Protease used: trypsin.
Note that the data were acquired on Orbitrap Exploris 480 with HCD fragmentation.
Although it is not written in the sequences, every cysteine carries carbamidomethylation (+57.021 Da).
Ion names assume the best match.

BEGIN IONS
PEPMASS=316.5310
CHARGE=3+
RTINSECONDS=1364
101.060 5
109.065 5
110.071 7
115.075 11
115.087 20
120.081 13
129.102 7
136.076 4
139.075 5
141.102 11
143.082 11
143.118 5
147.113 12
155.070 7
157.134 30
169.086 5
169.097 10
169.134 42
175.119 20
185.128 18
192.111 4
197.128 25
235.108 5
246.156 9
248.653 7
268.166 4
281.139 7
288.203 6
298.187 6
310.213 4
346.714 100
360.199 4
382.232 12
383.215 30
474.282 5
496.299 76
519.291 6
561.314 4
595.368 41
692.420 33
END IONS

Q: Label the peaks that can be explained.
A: 175.119 is y1 +R | 246.156 is y2 +A | 383.215 is y3 +H | 192.111 is y3^2+ | 496.299 is y4 +L | 248.653 is y4^2+ | 595.368 is y5 +V | 298.187 is y5^2+ | 692.420 is y6 +P | 346.714 is y6^2+ | 382.232 is y7^2+ +A | 185.128 is b2 +LA | 157.134 is a2 | 115.087 is int(AA-CO) | 141.102 is int(AP-CO) | 143.082 is int(AA) | 169.097 is int(AP) | 169.134 is int(PV-CO) | 197.128 is int(PV) | 268.166 is int(APV) | 310.213 is int(PVL) | 110.071 is immonium H

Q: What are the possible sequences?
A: LAAPVLHAR [0.99]

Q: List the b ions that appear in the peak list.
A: b2.

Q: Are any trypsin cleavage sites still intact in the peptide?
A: No.